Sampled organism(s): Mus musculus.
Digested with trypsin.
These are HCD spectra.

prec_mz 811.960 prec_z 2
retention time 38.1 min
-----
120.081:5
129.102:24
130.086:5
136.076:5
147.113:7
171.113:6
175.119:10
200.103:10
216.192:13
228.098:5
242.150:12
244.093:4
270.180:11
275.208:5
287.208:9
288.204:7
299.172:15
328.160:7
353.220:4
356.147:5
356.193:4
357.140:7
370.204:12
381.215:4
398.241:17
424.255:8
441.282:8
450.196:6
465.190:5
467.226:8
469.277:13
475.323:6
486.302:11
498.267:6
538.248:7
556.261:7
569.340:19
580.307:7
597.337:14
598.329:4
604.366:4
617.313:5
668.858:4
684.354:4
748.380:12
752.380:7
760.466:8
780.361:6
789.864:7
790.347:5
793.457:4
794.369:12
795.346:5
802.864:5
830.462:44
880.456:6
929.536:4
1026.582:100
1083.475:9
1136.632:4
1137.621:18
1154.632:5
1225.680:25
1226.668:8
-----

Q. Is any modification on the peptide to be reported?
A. No, there is none to report.

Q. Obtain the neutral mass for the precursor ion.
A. 1621.905 Da, obtained as 2 × (m/z − 1.00728).

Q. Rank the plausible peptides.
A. VGLQAQPVPEETVKK - confident

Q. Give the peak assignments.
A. {"1026.582": "y9", "830.462": "y7", "1225.680": "y11", "129.102": "a2", "569.340": "a6", "1137.621": "y10-NH3", "398.241": "b4", "299.172": "internal GLQ", "597.337": "b6", "469.277": "b5", "242.150": "internal LQ", "270.180": "b3", "200.103": "internal QA", "441.282": "a5", "147.113": "y1", "556.261": "internal PEETV", "580.307": "b6-NH3", "328.160": "internal QAQ", "171.113": "internal GL", "475.323": "y4", "356.147": "internal PEE", "275.208": "y2", "1154.632": "y10", "130.086": "y1-NH3", "668.858": "y12-NH3^2", "793.457": "b8", "1136.632": "y10-H2O", "929.536": "y8", "604.366": "y5", "381.215": "b4-NH3", "684.354": "internal PEETVK"}

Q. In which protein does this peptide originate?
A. Ankyrin-3 (Ank3, G5E8K5), residues 1178 to 1192.

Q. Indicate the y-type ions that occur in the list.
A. y1, y2, y4, y5, y7, y8, y9, y10 and y11.

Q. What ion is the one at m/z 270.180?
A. The peak at m/z 270.180 is b3: the first 3 residues (VGL), charge 1+.

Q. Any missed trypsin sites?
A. missed=1; after K14.